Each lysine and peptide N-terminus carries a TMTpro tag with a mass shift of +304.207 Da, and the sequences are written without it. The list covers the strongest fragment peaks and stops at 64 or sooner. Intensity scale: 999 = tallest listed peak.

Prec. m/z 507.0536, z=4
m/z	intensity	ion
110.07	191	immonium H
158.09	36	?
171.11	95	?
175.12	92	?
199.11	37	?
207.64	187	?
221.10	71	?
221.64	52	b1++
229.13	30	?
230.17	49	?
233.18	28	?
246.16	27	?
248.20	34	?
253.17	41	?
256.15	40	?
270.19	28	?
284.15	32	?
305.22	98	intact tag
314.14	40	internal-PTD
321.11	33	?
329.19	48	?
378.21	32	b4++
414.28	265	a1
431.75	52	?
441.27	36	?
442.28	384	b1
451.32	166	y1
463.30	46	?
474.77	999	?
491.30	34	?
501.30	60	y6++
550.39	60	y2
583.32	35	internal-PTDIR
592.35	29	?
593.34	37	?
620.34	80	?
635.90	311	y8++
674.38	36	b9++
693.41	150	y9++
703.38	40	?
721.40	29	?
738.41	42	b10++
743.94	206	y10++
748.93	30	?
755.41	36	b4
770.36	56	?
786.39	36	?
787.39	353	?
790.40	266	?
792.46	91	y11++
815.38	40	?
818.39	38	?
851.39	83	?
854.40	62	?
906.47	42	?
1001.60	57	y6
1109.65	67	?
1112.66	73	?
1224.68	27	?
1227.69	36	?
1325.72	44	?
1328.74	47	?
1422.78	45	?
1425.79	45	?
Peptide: HPTDIRPPEQVK, probability 0.99
Molecular formula: C78[13C]14H151N21[15N]4O25 | Calculated mass: 2024.1664 Da | Precursor mass error: +9.3 ppm | Protein match: Neurofilament heavy polypeptide (Nefh, P19246) | Residues whose order the peaks leave open: I5-R6, P7-E9

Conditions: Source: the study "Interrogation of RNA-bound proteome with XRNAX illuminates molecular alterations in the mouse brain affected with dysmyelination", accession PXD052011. The origin of the sample is Mus musculus. Recorded for this sample: material: whole brain. The peptides result from digestion with trypsin. Setup: Q Exactive HF-X, HCD.